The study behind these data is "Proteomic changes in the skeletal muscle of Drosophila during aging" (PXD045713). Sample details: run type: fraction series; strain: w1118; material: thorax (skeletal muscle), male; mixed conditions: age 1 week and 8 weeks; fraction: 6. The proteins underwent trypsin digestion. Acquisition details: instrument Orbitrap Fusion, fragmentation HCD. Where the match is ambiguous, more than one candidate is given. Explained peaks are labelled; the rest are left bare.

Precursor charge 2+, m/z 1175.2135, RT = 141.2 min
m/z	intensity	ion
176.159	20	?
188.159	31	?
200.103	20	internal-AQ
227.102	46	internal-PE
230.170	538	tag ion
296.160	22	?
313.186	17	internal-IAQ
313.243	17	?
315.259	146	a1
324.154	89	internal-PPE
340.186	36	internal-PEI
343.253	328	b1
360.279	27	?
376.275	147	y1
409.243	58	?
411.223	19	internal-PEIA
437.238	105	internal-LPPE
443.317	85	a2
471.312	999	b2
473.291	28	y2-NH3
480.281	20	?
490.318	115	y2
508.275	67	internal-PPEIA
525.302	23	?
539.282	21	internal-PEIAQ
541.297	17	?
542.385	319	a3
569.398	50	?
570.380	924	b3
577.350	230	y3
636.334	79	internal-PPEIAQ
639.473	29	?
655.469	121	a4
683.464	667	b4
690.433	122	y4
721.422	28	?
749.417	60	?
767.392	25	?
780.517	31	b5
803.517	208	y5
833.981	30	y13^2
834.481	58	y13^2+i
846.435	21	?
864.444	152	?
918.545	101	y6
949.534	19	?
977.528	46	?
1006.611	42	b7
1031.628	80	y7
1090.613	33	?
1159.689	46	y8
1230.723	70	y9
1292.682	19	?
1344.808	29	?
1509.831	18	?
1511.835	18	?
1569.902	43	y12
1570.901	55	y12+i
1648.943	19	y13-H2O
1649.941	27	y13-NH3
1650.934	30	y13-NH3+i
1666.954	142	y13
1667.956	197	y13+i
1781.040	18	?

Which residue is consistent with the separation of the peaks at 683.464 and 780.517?
Subtraction gives 97.053, which matches the residue mass of proline (P) (97.053).

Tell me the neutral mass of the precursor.
From (m/z − 1.00728) × 2 we get 2348.412 Da.

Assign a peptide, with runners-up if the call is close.
1. [+229.1629]-LQVLPPEIAQLDLLSNK[+229.1629] (confidence 0.99)

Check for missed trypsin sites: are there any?
It has none.